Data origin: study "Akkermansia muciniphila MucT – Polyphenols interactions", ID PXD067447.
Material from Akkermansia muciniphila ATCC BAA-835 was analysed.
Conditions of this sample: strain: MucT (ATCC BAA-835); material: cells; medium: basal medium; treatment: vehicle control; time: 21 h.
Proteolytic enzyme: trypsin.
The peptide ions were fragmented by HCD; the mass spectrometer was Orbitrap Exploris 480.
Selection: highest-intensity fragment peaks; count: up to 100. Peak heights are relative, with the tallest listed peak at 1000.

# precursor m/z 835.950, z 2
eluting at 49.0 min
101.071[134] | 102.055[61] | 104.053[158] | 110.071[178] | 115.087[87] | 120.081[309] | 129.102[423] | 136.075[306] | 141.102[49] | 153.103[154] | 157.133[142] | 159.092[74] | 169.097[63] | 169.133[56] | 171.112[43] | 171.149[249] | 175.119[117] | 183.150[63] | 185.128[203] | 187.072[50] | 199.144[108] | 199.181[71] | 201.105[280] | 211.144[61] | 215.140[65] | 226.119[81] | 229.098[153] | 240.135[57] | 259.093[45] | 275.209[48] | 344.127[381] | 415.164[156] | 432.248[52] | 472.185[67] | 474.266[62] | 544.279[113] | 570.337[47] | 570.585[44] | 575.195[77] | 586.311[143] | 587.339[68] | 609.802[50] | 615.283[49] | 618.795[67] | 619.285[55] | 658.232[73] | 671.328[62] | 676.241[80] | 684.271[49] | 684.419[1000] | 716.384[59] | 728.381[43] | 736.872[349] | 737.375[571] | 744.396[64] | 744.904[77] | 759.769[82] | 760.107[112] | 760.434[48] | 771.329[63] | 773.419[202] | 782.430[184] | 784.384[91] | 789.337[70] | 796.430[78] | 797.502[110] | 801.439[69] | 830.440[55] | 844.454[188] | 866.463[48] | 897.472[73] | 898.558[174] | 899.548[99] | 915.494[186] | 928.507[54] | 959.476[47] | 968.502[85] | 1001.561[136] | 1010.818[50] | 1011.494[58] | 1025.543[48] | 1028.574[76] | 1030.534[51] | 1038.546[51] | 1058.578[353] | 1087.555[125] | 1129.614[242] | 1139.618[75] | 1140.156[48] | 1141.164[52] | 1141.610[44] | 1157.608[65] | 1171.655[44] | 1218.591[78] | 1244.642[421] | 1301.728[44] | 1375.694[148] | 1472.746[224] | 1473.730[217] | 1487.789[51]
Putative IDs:
* VVPMDAGCTIPWRLI, high, 90%
Formula: C76H123N19O19S2
Calculated mass: 1669.8684 Da
Bond coverage: 9 of 14
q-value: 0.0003
Protein match: Dihydroorotase (pyrC, B2UP66)
Location: 319-333
Species: Akkermansia muciniphila
Stretches of unproven order: P11-I15
What each peak is: 104.053: M immonium | 159.092: W immonium | 171.149: a2+ | 199.144: b2+ | 344.127: int PMD | 415.164: int PMDA | 472.185: int PMDAG | 570.337: y4-NH3+ | 575.195: int PMDAGC | 684.419: y5+ | 736.872: y13++ | 737.375: y13++ iso1 | 797.502: y6+ | 898.558: y7+ | 1001.561: y8+ | 1058.578: y9+ | 1129.614: y10+ | 1244.642: y11+ | 1375.694: y12+ | 1472.746: y13+